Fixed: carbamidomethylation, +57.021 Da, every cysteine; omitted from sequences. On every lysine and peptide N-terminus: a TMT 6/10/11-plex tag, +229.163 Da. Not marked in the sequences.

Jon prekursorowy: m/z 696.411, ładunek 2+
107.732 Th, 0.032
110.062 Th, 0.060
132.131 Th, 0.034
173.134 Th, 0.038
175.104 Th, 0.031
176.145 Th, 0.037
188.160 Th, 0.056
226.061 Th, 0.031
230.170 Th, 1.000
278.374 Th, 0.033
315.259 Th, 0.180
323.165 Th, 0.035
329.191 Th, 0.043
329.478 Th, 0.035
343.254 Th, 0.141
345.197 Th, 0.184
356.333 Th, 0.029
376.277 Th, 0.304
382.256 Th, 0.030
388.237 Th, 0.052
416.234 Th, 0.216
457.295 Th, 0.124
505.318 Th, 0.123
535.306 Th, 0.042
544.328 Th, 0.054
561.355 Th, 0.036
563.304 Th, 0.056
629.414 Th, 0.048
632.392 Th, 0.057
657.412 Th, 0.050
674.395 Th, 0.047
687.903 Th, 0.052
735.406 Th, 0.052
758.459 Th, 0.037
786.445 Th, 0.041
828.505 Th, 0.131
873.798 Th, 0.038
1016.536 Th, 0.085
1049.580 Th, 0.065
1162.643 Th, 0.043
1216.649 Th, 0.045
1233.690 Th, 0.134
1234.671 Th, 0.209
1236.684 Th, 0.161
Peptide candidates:
1. INSLTEEK (99%)
PTMs: only the fixed ones; Monoisotopic mass: 1390.8073 Da; Intensity explained: 58%; Backbone bonds with an ion: 7 of 7; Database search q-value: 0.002; From protein: GRIP and coiled-coil domain-containing protein 2 (GCC2, Q8IWJ2); Taxon: Homo sapiens; Stretches of unproven order: none
Peak labels: 376.277 y1 | 505.318 y2 | 735.406 y4 | 1049.580 y7 | 343.254 b1 | 457.295 b2 | 544.328 b3 | 657.412 b4 | 758.459 b5 | 1016.536 b7 | 416.234 y5-NH3²⁺ | 315.259 a1 | 629.414 a4 | 687.903 p-NH3²⁺ | 230.170 tag ion

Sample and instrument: The biological source of the sample is Homo sapiens. Sample conditions: material: secretome (cell culture supernatant). The proteins underwent trypsin digestion. MS instrument: Q Exactive.